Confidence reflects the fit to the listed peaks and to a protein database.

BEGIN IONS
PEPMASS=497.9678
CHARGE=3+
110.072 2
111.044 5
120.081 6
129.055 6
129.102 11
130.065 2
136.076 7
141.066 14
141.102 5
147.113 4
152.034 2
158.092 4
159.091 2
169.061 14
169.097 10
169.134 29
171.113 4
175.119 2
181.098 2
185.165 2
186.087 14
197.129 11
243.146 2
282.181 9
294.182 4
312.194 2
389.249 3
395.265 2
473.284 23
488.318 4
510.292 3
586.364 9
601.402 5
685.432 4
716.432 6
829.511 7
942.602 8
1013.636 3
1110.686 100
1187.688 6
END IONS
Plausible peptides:
  ANPVPALLDLVNKK [0.99]
Elemental formula: C68H118N18O19
Monoisotopic mass: 1490.8821 Da
Precursor error: -0.3 ppm
Intensity explained: 72%
Bond coverage: 10 of 13
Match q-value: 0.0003
Source protein: Orn/DAP/Arg decarboxylase 2 N-terminal domain-containing protein (NEMVEDRAFT_v1g237274, A7SHW6)
Residues: 67-80
Protein's organism: Nematostella vectensis
Observed mass: 1490.882 Da
Residues whose order the peaks leave open: A1-N2, P3-V4, N12-K13
Fragment matches: 129.102 y1-H2O, 141.102 PA-CO internal, 147.113 y1, 158.092 a2, 169.061 b2-NH3, 169.097 PA internal, 169.134 PV-CO internal, 186.087 b2, 197.129 PV internal, 243.146 NK internal, 282.181 PAL internal, 294.182 PVP internal, 389.249 y3, 395.265 PALL internal, 488.318 y4, 510.292 PALLD internal, 601.402 y5, 716.432 y6, 829.511 y7, 942.602 y8, 1013.636 y9, 1110.686 y10

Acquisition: Sample origin: Nematostella vectensis. Digestion of the proteins employed trypsin. Instrument = Q Exactive. The peak lists were processed by MaxQuant, which moves fragments of known charge to their 1+ m/z.